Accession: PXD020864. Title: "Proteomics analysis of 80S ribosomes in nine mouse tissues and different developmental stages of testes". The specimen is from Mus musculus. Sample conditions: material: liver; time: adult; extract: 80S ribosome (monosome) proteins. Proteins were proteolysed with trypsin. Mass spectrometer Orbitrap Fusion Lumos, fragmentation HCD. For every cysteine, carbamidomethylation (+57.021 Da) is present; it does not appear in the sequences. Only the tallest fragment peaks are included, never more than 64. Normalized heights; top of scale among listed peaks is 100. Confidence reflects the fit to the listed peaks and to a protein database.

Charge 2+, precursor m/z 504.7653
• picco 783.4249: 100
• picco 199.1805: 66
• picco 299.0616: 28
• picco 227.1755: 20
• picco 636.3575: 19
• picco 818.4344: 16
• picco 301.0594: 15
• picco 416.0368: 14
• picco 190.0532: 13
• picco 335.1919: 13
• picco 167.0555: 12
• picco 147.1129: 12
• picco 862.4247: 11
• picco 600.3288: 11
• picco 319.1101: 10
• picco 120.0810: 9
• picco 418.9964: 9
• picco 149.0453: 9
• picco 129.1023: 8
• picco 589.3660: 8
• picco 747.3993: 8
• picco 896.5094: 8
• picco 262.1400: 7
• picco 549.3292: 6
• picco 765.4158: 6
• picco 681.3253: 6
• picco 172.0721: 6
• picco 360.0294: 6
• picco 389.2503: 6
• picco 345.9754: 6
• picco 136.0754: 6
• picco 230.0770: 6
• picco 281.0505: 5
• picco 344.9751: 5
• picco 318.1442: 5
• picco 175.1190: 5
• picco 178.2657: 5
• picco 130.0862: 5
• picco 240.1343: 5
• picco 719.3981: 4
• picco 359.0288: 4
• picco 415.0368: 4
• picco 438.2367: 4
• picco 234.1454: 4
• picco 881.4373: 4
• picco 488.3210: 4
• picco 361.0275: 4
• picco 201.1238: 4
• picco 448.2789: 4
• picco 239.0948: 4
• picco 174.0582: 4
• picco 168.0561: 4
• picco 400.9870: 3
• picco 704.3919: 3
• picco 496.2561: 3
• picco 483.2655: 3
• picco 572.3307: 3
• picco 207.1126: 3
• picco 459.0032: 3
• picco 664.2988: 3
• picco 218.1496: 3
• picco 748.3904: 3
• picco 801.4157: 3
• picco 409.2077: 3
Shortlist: no confident match
Neutral mass: 1007.516 Da